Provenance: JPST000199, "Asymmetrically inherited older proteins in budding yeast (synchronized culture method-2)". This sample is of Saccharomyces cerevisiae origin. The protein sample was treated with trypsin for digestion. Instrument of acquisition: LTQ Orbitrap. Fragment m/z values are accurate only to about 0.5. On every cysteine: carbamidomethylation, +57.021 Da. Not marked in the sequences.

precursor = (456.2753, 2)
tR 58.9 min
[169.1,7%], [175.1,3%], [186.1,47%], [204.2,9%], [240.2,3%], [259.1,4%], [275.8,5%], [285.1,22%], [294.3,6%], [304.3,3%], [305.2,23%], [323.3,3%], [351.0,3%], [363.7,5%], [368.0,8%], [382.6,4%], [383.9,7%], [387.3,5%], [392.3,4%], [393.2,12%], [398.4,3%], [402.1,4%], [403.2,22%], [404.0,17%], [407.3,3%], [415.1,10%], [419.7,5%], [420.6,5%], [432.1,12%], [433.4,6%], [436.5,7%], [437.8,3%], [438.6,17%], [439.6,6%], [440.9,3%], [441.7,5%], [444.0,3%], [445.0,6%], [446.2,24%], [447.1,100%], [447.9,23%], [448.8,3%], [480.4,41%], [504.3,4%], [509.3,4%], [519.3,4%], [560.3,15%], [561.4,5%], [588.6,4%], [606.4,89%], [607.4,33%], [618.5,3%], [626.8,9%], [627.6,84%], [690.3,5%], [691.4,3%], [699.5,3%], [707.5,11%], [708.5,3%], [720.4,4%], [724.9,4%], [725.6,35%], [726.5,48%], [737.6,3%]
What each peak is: 294.3 y2, 393.2 y3, 480.4 y4, 627.6 y5, 726.5 y6, 186.1 b2, 285.1 b3, 432.1 b4, 519.3 b5, 169.1 b2-17, 447.1 precursor-18(2+)
Candidate sequences:
- ANVFSVLR(+6.02) [99%]
Elemental formula: C35[13C]6H68N12O11 | Mass error: +3.1 ppm | Backbone bonds with an ion: 5 of 7 | From protein: Myosin-2 (MYO2, P19524) | Position in protein: 850-857 | Organism: Saccharomyces cerevisiae | Precursor neutral mass: 910.536 Da